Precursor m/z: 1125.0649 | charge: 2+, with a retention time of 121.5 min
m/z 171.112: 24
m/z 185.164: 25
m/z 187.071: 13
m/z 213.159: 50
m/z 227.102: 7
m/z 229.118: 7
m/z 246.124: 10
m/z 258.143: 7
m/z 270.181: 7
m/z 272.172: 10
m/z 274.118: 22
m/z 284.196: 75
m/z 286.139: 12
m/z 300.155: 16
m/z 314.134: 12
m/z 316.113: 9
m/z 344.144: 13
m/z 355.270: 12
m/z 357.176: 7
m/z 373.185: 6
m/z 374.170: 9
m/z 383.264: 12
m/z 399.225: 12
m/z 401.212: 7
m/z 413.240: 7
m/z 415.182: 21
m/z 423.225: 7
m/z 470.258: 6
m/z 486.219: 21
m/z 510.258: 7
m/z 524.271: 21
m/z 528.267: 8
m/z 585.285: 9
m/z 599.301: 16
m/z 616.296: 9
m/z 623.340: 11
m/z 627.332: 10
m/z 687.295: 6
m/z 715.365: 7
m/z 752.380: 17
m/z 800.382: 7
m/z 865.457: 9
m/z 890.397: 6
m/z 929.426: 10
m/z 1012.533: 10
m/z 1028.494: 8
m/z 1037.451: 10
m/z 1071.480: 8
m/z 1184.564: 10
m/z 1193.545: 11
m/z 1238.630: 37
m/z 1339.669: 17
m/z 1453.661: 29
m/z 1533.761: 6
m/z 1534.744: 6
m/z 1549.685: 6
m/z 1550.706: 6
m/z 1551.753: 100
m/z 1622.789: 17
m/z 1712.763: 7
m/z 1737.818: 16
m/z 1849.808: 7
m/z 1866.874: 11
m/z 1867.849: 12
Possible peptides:
#1 IVAVEDAPDTPEFIEVTFEK	99%
PTMs: none; Elemental formula: C103H157N21O35; Calculated monoisotopic mass: 2248.1151 Da; Bonds covered: 14 of 19; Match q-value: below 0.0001; From protein: Argininosuccinate synthase (argG, Q5LWG3); Residues: 211-230; Neutral mass: 2248.115 Da
Matched peaks: {"y3": 423.23, "y4": 524.27, "y5": 623.34, "y6": 752.38, "y7": 865.46, "y8": 1012.53, "y10": 1238.63, "y11": 1339.67, "y13": 1551.75, "y14": 1622.79, "y15": 1737.82, "y16": 1866.87, "b2": 213.16, "b3": 284.20, "b4": 383.26, "b6": 627.33, "y2-H2O": 258.14, "a2": 185.16, "a4": 355.27, "internal VA": 171.11, "internal PE": 227.10, "internal VE": 229.12, "internal VAV": 270.18, "internal AVE": 300.16, "internal PDT": 314.13, "internal EDA": 316.11, "internal VED": 344.14, "internal PEF": 374.17, "internal VAVE": 399.23, "internal AVED": 415.18, "internal PEFIE": 616.30, "internal PDTPEF": 687.30, "internal PEFIEV": 715.37}
Likely co-fragmented peptide: DAVAGSNMNEGGSYGIHYSYDLGGGASFEAGYR, 3+, precursor 1124.82. Ions: b2 187.07, b3 286.14, b4 357.18, y11 1071.48, y12 1184.56, y15 1549.69, y17 1849.81

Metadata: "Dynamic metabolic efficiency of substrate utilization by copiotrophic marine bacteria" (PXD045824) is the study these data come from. The study covers Alteromonas macleodii and Ruegeria pomeroyi DSS-3. Conditions of this sample: strain: DSS-3; material: cells; medium: acetate. Proteins were subjected to digestion with trypsin. Analysis was carried out on Orbitrap Fusion.